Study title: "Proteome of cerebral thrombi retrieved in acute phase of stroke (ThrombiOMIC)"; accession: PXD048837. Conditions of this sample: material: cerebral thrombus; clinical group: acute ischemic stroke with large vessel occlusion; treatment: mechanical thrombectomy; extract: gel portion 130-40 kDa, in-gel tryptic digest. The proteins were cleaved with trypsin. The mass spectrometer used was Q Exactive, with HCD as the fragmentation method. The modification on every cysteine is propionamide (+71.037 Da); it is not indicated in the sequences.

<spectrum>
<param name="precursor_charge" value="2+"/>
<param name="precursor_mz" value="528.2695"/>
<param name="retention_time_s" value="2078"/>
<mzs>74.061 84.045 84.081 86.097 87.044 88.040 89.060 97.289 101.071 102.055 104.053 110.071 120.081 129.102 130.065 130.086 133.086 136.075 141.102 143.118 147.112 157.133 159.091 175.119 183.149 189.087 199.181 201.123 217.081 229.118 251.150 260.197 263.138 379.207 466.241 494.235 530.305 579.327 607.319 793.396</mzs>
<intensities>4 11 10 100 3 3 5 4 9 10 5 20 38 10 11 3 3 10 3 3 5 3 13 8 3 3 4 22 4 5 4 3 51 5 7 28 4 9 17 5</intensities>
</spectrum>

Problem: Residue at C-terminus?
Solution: F, that is, phenylalanine.

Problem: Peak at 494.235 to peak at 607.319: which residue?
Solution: The two peaks differ by 113.084; this matches leucine or isoleucine (L/I), residue mass 113.084.

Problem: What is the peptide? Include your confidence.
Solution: DLQHIWPF, probability 0.90

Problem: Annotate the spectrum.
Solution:
imm(Q-NH3)	84.045
imm(L/I)	86.097
a1	88.040
imm(Q)	101.071
imm(H)	110.071
imm(F)	120.081
imm(W)	159.091
a2	201.123
b2	229.118
internal-HI	251.150
y2	263.138
internal-LQH	379.207
a4	466.241
b4	494.235
a5	579.327
b5	607.319
b6	793.396

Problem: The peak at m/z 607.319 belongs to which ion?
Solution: The signal at m/z 607.319 is annotated b5: the first 5 residues (DLQHI), charge 1+.

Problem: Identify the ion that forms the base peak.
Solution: m/z 86.097 is assigned as imm(L/I), that is, the immonium ion of leucine or isoleucine.

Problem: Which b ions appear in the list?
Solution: b2, b4, b5 and b6.

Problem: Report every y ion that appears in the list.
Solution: y2.